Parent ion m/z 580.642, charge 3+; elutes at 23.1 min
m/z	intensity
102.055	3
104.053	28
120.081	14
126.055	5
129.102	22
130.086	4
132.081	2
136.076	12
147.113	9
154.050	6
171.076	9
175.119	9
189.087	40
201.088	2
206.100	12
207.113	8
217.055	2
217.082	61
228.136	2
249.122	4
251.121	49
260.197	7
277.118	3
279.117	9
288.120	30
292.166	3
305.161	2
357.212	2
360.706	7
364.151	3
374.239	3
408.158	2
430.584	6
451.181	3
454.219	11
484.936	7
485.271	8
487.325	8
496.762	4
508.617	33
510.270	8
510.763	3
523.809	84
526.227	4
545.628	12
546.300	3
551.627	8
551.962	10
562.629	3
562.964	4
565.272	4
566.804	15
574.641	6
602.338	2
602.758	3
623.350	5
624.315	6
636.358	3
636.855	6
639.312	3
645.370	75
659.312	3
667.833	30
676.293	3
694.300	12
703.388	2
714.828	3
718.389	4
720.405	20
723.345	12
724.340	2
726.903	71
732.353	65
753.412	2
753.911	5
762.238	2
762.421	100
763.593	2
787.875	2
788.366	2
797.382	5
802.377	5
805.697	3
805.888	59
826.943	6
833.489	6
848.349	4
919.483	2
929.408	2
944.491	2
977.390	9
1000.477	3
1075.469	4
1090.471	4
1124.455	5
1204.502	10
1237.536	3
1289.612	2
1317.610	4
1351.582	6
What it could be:
- SEAYKDGRIPLSTFR (99%)
Modified residues: none; Theoretical neutral mass: 1738.9002 Da; Bonds covered: 10 of 14; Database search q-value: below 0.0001; Residues the ladder does not order: K5-D6, G7-R8, S12-F14
Matched peaks:
175.119 → y1
510.270 → y4
623.350 → y5
720.405 → y6
360.706 → y6^2
833.489 → y7
523.809 → y9^2
645.370 → y11^2
726.903 → y12^2
484.936 → y12^3
762.421 → y13^2
508.617 → y13^3
826.943 → y14^2
551.627 → y14^3
217.082 → b2
288.120 → b3
451.181 → b4
694.300 → b6
454.219 → b8^2
510.763 → b9^2
305.161 → y2-NH3
636.855 → y11-NH3^2
718.389 → y12-NH3^2
753.412 → y13-H2O^2
753.911 → y13-NH3^2
676.293 → b6-H2O
189.087 → a2
574.641 → parent-H2O^3
201.088 → internal-EA
249.122 → internal-TF
292.166 → internal-YK
364.151 → internal-EAY
102.055 → imm E
120.081 → imm F
136.076 → imm Y
485.271 → y12^3 M+1
551.962 → y14^3 M+1

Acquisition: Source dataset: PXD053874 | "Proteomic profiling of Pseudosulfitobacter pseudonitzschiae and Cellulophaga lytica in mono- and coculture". The study covers Cellulophaga lytica and Pseudosulfitobacter pseudonitzschiae. The sample: material: cells from agar colonies; medium: RMAR agar (1.2% agar). The sample was digested using trypsin. Mass spectrometer Orbitrap Exploris 480, fragmentation HCD.